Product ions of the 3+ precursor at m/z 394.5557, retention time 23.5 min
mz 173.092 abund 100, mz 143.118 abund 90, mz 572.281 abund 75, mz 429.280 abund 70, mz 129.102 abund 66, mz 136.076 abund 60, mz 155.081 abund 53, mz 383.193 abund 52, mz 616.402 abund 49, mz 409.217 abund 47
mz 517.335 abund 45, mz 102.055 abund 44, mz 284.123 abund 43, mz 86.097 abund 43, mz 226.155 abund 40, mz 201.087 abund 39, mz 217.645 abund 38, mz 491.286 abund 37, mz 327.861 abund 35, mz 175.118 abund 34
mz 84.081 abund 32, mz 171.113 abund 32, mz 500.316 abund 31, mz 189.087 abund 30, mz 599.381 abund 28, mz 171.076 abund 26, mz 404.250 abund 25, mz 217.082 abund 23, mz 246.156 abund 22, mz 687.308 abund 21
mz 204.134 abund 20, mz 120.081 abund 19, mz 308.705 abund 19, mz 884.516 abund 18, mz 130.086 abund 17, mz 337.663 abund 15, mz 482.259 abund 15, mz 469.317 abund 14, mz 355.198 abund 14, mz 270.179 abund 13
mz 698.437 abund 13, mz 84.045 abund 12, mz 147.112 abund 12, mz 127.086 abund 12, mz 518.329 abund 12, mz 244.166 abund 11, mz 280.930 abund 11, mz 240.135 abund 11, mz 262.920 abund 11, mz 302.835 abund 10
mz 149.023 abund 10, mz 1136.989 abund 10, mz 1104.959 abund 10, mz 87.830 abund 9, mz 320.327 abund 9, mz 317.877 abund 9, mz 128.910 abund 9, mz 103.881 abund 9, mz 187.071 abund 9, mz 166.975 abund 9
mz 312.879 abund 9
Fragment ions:
| m/z | ion |
|---|---|
| 147.112 | y1 +K |
| 204.134 | y2 +G |
| 429.280 | y4 +PK |
| 500.316 | y5 +A |
| 599.381 | y6 +V |
| 884.516 | y9 +GEV |
| 491.286 | y10++ +P |
| 327.861 | y10+++ |
| 201.087 | b2 +AE |
| 129.102 | y1-H2O |
| 130.086 | y1-NH3 |
| 173.092 | a2 |
| 270.179 | internal-VVA |
| 284.123 | internal-EPG |
| 383.193 | internal-PGEV |
| 482.259 | internal-PGEVV |
| 84.045 | immonium E-H2O |
| 84.081 | immonium K-NH3 |
| 102.055 | immonium E |
Suggested sequence: AEPGEVVAPKGK
Certainty: 99%
Mass error: +0.1 ppm
Explained intensity: 40%
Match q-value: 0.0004
Source protein: Poly [ADP-ribose] polymerase (Parp1, Q921K2)
Taxon: Mus musculus
Measured neutral mass: 1180.645 Da

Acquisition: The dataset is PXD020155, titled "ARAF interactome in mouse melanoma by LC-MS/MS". Taxon: Mus musculus. The sample: strain: NRAS-mutated mouse melanoma cells; material: cultured melanoma cells; medium: HAM F-12 with 10% fetal bovine serum; extract: anti-ARAF immunoprecipitation, on-bead tryptic digest. Protease for the digest: trypsin. Fragmentation by HCD; spectra measured on Q Exactive HF-X.